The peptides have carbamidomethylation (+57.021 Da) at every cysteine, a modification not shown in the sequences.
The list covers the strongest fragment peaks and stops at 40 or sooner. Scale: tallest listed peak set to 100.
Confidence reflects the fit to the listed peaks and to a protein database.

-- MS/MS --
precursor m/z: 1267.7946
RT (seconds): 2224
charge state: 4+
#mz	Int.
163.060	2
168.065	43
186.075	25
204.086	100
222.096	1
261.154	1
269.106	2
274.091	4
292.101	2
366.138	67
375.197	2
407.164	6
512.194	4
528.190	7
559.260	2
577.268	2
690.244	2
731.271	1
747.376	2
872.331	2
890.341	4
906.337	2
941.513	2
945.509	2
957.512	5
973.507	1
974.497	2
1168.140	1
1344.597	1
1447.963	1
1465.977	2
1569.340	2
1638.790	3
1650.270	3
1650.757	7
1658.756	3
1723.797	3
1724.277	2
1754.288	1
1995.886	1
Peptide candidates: unidentified
Measured neutral mass: 5067.149 Da

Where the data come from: The sample was digested using trypsin. Fragmentation technique: HCD.